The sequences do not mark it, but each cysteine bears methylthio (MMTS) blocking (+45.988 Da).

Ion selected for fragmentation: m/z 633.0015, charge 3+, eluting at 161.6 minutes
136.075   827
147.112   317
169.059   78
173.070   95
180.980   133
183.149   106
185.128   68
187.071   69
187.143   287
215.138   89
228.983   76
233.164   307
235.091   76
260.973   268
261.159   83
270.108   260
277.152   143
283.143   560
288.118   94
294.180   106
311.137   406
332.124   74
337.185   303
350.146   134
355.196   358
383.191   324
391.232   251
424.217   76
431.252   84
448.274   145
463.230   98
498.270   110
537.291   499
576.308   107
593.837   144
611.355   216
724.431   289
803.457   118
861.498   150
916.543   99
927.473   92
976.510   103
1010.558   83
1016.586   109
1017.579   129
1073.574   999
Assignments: 136.08 [immonium Y] | 147.11 [y1] | 169.06 [b2-H2O] | 187.07 [b2] | 187.14 [internal TL-CO] | 215.14 [internal TL] | 233.16 [internal FL-CO] | 261.16 [internal FL] | 270.11 [b3-H2O] | 277.15 [y2-NH3] | 283.14 [internal YF-CO] | 288.12 [b3] | 294.18 [y2] | 311.14 [internal YF] | 350.15 [internal PDH] | 383.19 [b4-H2O] | 431.25 [y7++] | 463.23 [internal LPDH] | 498.27 [y4] | 537.29 [y9++] | 576.31 [internal PDHII] | 593.84 [y10++] | 611.36 [y5] | 724.43 [y6] | 861.50 [y7] | 1073.57 [y9]
Call: EGTLYFLPDHIIFGFK
Match probability: 0.99
Theoretical neutral mass: 1895.9822 Da
Mass error: +0.3 ppm
Matched intensity: 71%
Backbone bonds with an ion: 10 of 15
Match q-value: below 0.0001
Order not shown by the fragments: E1-G2, L4-F6, P8-D9, F13-G14

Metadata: This one is from Saccharomyces cerevisiae. The sample: material: whole cell lysate, affinity pulldown eluate; medium: YPD; time: mid-exponential phase. Proteins were cut into peptides with trypsin. Which instrument? Q Exactive.